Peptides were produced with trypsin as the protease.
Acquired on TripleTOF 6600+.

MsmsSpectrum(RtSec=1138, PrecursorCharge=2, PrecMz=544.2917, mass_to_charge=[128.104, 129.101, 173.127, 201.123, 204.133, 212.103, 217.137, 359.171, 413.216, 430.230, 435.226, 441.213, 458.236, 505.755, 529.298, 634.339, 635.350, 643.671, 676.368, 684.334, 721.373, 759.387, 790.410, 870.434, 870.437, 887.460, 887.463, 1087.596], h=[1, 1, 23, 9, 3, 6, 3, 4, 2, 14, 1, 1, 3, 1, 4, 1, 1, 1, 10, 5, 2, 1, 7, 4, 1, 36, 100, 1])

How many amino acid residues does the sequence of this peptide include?
It has 10 residues.

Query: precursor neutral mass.
1086.569 Da, from (m/z − 1.00728) × 2.

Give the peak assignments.
  204.133 y_2
  430.230 y_4
  529.298 y_5
  676.368 y_6
  790.410 y_7
  887.463 y_8
  201.123 b_2
  129.101 y_1-H2O
  870.437 y_8-NH3
  435.226 y_8-H2O(2+)
  173.127 a_2
  212.103 int. PN
  359.171 int. PNF
  684.334 int. PNFVPE

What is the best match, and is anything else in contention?
SIPNFVPEGK (99%)

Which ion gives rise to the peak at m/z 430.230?
m/z 430.230 is labelled y_4, which refers to the last 4 residues (PEGK), charge 1+.